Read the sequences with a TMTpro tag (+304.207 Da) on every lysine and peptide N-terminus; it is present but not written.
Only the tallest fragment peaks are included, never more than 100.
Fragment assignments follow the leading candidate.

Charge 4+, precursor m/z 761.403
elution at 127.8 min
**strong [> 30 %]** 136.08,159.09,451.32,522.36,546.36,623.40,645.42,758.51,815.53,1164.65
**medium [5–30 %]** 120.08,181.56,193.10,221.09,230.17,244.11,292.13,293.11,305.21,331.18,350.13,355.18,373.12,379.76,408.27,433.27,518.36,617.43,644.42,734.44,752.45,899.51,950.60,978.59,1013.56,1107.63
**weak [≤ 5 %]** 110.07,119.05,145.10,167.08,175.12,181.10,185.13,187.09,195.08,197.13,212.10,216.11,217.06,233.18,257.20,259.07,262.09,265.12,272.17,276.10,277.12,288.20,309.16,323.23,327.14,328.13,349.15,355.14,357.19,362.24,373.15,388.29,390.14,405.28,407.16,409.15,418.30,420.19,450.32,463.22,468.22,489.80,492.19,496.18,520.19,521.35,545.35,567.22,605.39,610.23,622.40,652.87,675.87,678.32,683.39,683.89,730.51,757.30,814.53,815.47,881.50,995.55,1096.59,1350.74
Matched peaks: 451.32 is y1, 522.36 is y2, 623.40 is y3, 752.45 is y4, 899.51 is y5, 1013.56 is y6, 362.24 is b1, 433.27 is b2, 546.36 is b3, 645.42 is b4, 758.51 is b5, 815.53 is b6, 978.59 is b7, 1107.63 is b8, 1164.65 is b9, 1350.74 is b10, 605.39 is y3-H2O, 734.44 is y4-H2O, 881.50 is y5-H2O, 995.55 is y6-H2O, 1096.59 is y7-CH4SO, 405.28 is a2, 518.36 is a3, 617.43 is a4, 730.51 is a5, 950.60 is a7, 185.13 is internal AL, 193.10 is internal GY-CO, 216.11 is internal GW-CO, 221.09 is internal GY, 244.11 is internal GW, 262.09 is internal M(ox)N, 265.12 is internal YE-CO, 276.10 is internal QM(ox), 277.12 is internal FE, 292.13 is internal YQ, 293.11 is internal YE, 349.15 is internal GYQ, 350.13 is internal GYE, 355.14 is internal EGW-H2O, 357.19 is internal GWL, 373.15 is internal EGW, 390.14 is internal QM(ox)N, 407.16 is internal GYEG, 409.15 is internal M(ox)NF, 420.19 is internal AGYQ, 463.22 is internal LGYE, 496.18 is internal GYQM(ox), 120.08 is immonium F, 136.08 is immonium Y, 159.09 is immonium W, 305.21 is tag ion
Shortlist: {"GALVLGYEGWLAGYQM(ox)NFETAK": "99%"}
PTMs: oxidation on M16
Theoretical neutral mass: 3041.5818 Da
Cleavages seen: 16 of 21
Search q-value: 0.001
Source protein: Non-selective voltage-gated ion channel VDAC1 (VDAC1, P21796)
Species: Homo sapiens
Neutral mass: 3041.583 Da
Order taken from the database: L11-M16

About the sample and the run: This sample is of Homo sapiens origin. Conditions of this sample: strain: HEK293T; material: cell lysate; extract: DBIA-labelled cysteine peptides, streptavidin enrichment. The peptides result from digestion with trypsin. Spectra were recorded on Orbitrap Eclipse using HCD fragmentation.